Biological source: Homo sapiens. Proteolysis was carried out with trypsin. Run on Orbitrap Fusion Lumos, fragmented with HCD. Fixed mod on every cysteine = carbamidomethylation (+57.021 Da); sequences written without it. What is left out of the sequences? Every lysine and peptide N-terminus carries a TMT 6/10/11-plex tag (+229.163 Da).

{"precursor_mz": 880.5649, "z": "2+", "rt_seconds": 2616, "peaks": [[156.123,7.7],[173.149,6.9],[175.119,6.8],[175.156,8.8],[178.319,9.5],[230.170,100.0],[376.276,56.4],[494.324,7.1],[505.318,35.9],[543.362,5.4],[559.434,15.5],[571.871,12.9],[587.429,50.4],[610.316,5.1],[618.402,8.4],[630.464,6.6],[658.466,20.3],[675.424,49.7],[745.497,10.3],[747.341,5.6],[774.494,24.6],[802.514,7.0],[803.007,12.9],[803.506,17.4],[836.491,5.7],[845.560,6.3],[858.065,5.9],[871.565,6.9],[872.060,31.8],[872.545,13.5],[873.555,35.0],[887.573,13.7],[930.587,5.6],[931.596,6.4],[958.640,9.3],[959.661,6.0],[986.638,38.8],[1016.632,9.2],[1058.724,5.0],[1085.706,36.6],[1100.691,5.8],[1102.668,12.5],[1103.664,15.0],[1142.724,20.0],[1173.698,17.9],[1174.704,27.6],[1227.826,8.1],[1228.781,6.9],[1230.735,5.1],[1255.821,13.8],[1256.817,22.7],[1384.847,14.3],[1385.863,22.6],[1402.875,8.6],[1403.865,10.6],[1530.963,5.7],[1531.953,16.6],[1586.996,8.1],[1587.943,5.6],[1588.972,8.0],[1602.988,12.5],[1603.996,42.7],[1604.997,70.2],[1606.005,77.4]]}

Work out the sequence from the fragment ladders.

Converting the precursor at m/z 880.5649 (2+) to neutral mass gives 1759.115 Da.

Beginning at water plus a proton (19.018), read the y ions from the C-terminus:
y1 376.276: +357.258 = K(+229.16)
y2 505.318: +129.042 = E
y3 618.402: +113.084 = L/I
y4 675.424: +57.022 = G
y5 774.494: +99.070 = V
y6 887.573: +113.079 = L/I
y8 1102.668: +215.095 = perhaps N + T, or Q + S (order unknown)
y9 1173.698: +71.030 = A
Delta (MH+ - last y): 586.42 = K(+229.16) with the terminal +229.16

For the b series, read from the N-terminus and start from a proton (1.007):
b1 587.429: +586.422 = K(+229.16) with the terminal +229.16
b2 658.466: +71.037 = A
b3 745.497: +87.031 = S
b4 873.555: +128.058 = Q
b5 986.638: +113.083 = L/I
b6 1085.706: +99.068 = V
b7 1142.724: +57.018 = G
b8 1255.821: +113.097 = L/I
b9 1384.847: +129.026 = E
(MH+ - H2O) less the final b ion: 357.26 = K(+229.16)

The matching sequence is KASQLVGIEK, which has a calculated mass of 1759.118 Da. The steps do not tell L from I, so the letters chosen there are not shown by the ladders.

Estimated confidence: very strong
Interpreted peaks: y1 376.276, y2 505.318, y3 618.402, y4 675.424, y5 774.494, y6 887.573, y8 1102.668, y9 1173.698, b1 587.429, b2 658.466, b3 745.497, b4 873.555, b5 986.638, b6 1085.706, b6(2+) 543.362, b7 1142.724, b7(2+) 571.871, b8 1255.821, b9 1384.847, a1 559.434, a2 630.464, a4 845.560, a5 958.640, a8 1227.826, p-18(2+) 871.565, p-17(2+) 872.060, cleaved tag 230.170, y8 iso1 1103.664